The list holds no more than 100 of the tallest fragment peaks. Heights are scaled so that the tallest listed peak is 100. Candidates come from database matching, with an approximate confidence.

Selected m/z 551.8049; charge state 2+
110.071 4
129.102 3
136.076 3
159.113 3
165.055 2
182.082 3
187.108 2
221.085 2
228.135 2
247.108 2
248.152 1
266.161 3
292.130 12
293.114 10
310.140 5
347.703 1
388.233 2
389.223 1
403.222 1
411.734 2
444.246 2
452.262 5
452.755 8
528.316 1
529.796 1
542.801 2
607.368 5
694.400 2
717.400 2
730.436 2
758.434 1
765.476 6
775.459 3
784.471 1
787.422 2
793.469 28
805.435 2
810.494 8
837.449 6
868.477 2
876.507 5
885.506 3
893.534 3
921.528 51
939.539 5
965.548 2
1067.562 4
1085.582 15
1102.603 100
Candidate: HKKNVSVQY - 99%
Modifications: none
Chemical formula: C49H79N15O14
Monoisotopic mass: 1101.5931 Da
Matched intensity: 80%
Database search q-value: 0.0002
Protein match: Condensin-2 complex subunit D3 (NCAPD3, P42695)
Species: Homo sapiens
Measured neutral mass: 1101.595 Da
Stretches of unproven order: K3-V5
Fragment ions: 1102.603 -> precursor, 921.528 -> b8, 793.469 -> b7, 292.130 -> y2-18, 293.114 -> y2-17, 452.755 -> b8-17(2+), 765.476 -> a7, 837.449 -> y7, 310.140 -> y2, 607.368 -> b5, 452.262 -> b8-18(2+), 110.071 -> Imm-H, 182.082 -> y1, 266.161 -> b2, 893.534 -> a8, 775.459 -> b7-18, 159.113 -> int(VS-28), 136.076 -> Imm-Y, 694.400 -> b6, 965.548 -> y8, 187.108 -> int(VS), 542.801 -> precursor-18(2+), 388.233 -> b7-18(2+), 228.135 -> int(VQ), 347.703 -> b6(2+), 248.152 -> b2-18

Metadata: Sample from Homo sapiens. There was no protease digestion in this experiment. The peptides were measured on Orbitrap Ascend.